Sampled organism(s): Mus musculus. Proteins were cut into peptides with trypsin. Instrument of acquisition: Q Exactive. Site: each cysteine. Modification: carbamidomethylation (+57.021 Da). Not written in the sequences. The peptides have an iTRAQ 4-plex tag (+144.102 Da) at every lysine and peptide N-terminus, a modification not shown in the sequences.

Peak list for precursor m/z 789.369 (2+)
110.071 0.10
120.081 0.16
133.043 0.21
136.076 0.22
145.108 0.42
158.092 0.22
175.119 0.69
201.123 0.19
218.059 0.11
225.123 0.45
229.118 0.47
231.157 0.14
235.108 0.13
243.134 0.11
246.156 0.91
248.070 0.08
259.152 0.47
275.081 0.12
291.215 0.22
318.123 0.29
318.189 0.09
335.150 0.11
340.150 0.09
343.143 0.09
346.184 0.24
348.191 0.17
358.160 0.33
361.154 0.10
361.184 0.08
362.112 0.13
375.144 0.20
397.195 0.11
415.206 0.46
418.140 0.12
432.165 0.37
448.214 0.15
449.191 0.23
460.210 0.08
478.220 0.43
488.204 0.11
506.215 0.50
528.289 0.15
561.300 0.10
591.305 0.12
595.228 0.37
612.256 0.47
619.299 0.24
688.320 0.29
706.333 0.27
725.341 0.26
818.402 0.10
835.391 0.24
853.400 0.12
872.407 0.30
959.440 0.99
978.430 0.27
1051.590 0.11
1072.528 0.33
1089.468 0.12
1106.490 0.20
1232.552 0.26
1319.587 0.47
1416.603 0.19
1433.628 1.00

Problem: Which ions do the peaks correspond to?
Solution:
mz,ion
175.12,y1
335.15,y2
449.19,y4
612.26,y5
725.34,y6
872.41,y7
959.44,y8
1072.53,y9
1232.55,y10
1319.59,y11
259.15,b1
346.18,b2
506.22,b3
619.30,b4
706.33,b5
853.40,b6
158.09,y1-NH3
318.12,y2-NH3
375.14,y3-NH3
432.17,y4-NH3
595.23,y5-NH3
488.20,b3-H2O
688.32,b5-H2O
835.39,b6-H2O
231.16,a1
318.19,a2
478.22,a3
591.31,a4
201.12,int IS
218.06,int GC
235.11,int SF
248.07,int SC
275.08,int GGC
343.14,int SCI-H2O
348.19,int ISF
361.15,int SCI
120.08,imm(F)
133.04,imm(C(cam))
136.08,imm(Y)
145.11,tag ion

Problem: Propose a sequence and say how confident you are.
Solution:
1. NSCISFIYGGCR	99%

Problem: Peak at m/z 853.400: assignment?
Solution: For m/z 853.400, the assignment is b6: the first 6 residues (NSCISF), charge 1+.

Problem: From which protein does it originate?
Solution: Kunitz-type protease inhibitor 2 (Spint2, Q9WU03), residues 156 to 167.

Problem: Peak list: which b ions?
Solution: b1, b2, b3, b4, b5 and b6.

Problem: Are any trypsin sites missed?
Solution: No.